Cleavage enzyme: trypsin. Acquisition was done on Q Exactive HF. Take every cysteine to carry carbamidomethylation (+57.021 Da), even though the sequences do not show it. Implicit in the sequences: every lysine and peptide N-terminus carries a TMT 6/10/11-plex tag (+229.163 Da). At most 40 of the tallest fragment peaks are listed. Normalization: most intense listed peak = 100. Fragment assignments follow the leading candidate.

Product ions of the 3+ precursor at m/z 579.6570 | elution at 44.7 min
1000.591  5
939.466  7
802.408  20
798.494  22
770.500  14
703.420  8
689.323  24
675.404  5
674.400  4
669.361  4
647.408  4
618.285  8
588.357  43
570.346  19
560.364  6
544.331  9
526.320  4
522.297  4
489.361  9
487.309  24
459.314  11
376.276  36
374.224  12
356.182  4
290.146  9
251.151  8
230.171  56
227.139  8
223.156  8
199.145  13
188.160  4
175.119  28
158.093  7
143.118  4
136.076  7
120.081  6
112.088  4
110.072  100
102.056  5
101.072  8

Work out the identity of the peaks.
101.072 [immonium Q]; 102.056 [immonium E]; 110.072 [immonium H]; 112.088 [immonium R-NH3]; 158.093 [y1-NH3]; 175.119 [y1]; 223.156 [internal LH-CO]; 230.171 [whole tag]; 251.151 [internal LH]; 290.146 [y2]; 374.224 [b2]; 459.314 [a3]; 487.309 [b3]; 560.364 [a4]; 570.346 [b4-H2O]; 588.357 [b4]; 618.285 [y5]; 689.323 [y6]; 770.500 [a6]; 798.494 [b6]; 802.408 [y7]; 939.466 [y8]

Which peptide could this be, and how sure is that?
* SGLTPLHLAAQEDR 0.99

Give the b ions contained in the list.
b2, b3, b4 and b6.

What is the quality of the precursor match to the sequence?
Referenced to the computed m/z of 579.6546, the error is +4.1 ppm.